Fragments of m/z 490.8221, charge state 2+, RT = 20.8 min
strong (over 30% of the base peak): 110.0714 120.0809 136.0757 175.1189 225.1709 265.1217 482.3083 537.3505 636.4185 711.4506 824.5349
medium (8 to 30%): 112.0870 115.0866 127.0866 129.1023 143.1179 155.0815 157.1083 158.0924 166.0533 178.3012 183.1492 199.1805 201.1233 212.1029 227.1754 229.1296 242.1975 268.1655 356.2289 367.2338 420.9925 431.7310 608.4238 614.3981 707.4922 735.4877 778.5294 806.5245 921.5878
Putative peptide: RLPGIVVAR [99%]
Formula: C44H81N15O10
Calculated monoisotopic mass: 979.6291 Da
Precursor error: +0.6 ppm
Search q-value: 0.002
Neutral mass: 979.630 Da
Stretches of unproven order: G4-I5
What each peak is:
175.1189	y1
614.3981	y6
711.4506	y7
356.2289	y7++
824.5349	y8
537.3505	b5
636.4185	b6
735.4877	b7
806.5245	b8
157.1083	y1-H2O
158.0924	y1-NH3
229.1296	y2-NH3
242.1975	a2
608.4238	a6
707.4922	a7
778.5294	a8
482.3083	precursor-NH3++
127.0866	internal-PG-CO
155.0815	internal-PG
268.1655	internal-LPG
367.2338	internal-PGIV
112.0870	immonium R-NH3

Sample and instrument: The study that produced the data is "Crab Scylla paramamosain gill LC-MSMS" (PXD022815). Sample: Scylla paramamosain. Proteins were digested with trypsin. For these measurements the instrument was Orbitrap Fusion Lumos and fragmentation was done by HCD.